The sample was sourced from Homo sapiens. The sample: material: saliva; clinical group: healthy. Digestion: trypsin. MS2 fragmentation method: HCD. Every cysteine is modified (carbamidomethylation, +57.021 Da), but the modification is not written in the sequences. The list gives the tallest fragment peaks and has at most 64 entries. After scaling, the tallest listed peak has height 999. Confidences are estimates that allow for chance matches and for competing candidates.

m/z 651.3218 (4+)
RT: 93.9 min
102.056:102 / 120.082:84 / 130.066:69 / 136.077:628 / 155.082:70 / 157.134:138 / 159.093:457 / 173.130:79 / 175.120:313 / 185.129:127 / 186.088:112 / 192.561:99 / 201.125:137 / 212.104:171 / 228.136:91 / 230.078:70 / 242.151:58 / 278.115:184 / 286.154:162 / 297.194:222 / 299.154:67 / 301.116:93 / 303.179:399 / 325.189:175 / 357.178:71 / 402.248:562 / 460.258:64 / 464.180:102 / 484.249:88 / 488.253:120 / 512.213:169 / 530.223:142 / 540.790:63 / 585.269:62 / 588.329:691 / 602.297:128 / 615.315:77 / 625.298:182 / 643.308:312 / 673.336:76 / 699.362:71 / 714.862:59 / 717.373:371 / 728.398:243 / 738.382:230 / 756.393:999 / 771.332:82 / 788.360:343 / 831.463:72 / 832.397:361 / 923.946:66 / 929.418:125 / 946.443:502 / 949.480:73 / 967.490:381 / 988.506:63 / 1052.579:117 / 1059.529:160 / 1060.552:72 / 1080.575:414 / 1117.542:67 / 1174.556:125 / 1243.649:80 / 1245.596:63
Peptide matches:
* EEDRIIPGGIYNADLNDEWVQR [0.99]
Modifications: none
Theoretical neutral mass: 2601.2459 Da
Error: +4.7 ppm
Protein: Cystatin-SN (CST1, P01037)
Protein's organism: Homo sapiens
Fragment matches:
102.056: a1
136.077: Imm-Y
155.082: PG internal
159.093: Imm-W
175.120: y1
186.088: NA internal
212.104: PGG internal
228.136: LN internal
230.078: ND internal
278.115: YN internal
286.154: y2-NH3
301.116: NAD internal
303.179: y2
325.189: IPGG internal
402.248: y3
464.180: YNAD internal
484.249: b9++
488.253: PGGIY internal
512.213: b4-H2O
530.223: b4
540.790: b10++
588.329: y4
602.297: PGGIYN internal
615.315: a5
625.298: b5-H2O
643.308: b5
699.362: y5-H2O
714.862: b13++
717.373: y5
728.398: a6
738.382: b6-H2O
756.393: b6
832.397: y6
923.946: y16++
929.418: y7-NH3
946.443: y7
949.480: b9-H2O
967.490: b9
1052.579: a10
1059.529: y8
1080.575: b10
1174.556: y9
1243.649: b11
1245.596: y10